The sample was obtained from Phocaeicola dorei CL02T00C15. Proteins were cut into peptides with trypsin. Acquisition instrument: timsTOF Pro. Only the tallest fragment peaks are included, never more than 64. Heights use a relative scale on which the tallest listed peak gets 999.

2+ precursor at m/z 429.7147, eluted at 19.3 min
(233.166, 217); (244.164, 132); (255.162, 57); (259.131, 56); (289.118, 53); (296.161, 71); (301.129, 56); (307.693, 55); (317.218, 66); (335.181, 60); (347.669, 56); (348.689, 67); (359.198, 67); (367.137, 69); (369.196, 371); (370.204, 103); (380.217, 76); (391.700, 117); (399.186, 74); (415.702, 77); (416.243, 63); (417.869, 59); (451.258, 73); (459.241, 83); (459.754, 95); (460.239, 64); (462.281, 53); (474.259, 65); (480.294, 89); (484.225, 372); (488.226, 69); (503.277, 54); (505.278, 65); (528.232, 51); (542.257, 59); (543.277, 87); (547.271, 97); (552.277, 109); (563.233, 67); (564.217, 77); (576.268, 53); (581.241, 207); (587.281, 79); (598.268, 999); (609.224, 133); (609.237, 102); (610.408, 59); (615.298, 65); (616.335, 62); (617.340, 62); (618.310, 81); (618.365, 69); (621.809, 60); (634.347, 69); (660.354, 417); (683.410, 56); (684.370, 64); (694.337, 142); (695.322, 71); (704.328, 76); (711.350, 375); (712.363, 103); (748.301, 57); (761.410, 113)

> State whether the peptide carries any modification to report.
None.

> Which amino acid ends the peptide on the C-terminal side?
The residue is arginine (R).

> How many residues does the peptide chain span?
Residues: 7.

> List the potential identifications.
FLNDHGR
Match probability: 95%
Not ruled out: none

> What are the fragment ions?
369.196 = y3, 484.225 = y4, 598.268 = y5, 711.350 = y6, 581.241 = y5-NH3, 694.337 = y6-NH3, 347.669 = y6-NH3^2+, 233.166 = a2, 367.137 = internal NDH

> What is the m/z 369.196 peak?
m/z: 369.196 | Ion: y3 | Description: the last 3 residues (HGR), charge 1+

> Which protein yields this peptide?
beta-N-acetylhexosaminidase (F2Z07_12360, A0A6L3ISI3), residues 377 to 383; it is shared, with other genes numbering 5.